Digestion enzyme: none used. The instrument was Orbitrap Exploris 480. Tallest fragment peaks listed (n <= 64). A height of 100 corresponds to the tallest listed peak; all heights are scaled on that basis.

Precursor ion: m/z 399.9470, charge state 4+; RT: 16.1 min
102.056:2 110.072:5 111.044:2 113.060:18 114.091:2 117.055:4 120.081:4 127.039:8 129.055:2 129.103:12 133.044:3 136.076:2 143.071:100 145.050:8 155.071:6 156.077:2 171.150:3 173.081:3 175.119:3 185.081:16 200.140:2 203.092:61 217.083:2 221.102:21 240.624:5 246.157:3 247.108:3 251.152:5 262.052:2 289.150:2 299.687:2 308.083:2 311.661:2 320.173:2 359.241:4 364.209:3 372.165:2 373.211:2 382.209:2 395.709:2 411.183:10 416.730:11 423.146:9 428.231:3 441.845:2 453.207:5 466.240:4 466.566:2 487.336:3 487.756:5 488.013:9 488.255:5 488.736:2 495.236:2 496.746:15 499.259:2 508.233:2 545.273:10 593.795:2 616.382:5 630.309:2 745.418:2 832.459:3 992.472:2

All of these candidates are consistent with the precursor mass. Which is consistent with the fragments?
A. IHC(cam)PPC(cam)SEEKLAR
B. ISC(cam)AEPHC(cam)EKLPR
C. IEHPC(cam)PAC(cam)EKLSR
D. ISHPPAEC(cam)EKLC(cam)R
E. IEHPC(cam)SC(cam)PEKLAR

A. Matched ions (b and y): 17 for A, 2 for B, 2 for C, 3 for D and 6 for E.

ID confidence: very high
Peak identities:
mz,ion
496.746,y8++
416.730,y7++
411.183,b3+
545.273,y9++
110.072,imm H
251.152,b2+
616.382,y5+
359.241,y3+
133.044,imm C(cam)
487.336,y4+
364.209,y6-H2O++
832.459,y7+
175.119,y1+
246.157,y2+
745.418,y6+
508.233,b4+
299.687,y5-H2O++
373.211,y6++
593.795,y10++
495.236,y12+++
992.472,y8+
102.056,imm E